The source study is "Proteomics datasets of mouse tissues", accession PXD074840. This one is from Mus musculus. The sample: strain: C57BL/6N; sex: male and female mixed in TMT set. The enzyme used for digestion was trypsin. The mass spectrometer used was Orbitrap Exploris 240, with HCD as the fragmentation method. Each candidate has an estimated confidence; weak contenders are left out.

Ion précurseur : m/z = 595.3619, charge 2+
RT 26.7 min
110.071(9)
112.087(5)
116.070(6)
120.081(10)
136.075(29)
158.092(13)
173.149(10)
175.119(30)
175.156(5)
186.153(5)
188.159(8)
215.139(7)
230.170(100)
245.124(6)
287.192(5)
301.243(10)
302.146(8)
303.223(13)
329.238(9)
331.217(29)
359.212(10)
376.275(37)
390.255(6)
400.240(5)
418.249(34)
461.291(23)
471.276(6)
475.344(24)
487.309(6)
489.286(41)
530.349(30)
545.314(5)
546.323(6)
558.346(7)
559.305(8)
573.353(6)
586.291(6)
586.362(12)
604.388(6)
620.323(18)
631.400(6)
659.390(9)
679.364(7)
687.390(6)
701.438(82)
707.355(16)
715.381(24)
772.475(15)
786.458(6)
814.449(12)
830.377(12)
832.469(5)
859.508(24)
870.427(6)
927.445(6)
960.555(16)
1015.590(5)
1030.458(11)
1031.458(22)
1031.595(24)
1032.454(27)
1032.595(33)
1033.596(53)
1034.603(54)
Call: [TMT6plex]-TSAPEVK[TMT6plex], 0.99
PTMs: a TMT 6/10/11-plex tag on the N-terminus and a TMT 6/10/11-plex tag on K7
Precursor mass error: -2.3 ppm
Explained intensity: 46%
Bonds covered: 6 of 6
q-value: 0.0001
Source protein: AHNAK nucleoprotein (Ahnak, E9Q616)
Location: 526-532
Taxon: Mus musculus
Explained peaks:
* 376.275 = y1+
* 475.344 = y2+
* 604.388 = y3+
* 701.438 = y4+
* 772.475 = y5+
* 859.508 = y6+
* 331.217 = b1+
* 418.249 = b2+
* 489.286 = b3+
* 715.381 = b5+
* 814.449 = b6+
* 400.240 = b2-H2O+
* 471.276 = b3-H2O+
* 303.223 = a1+
* 390.255 = a2+
* 461.291 = a3+
* 687.390 = a5+
* 786.458 = a6+
* 586.362 = precursor-H2O++
* 230.170 = whole tag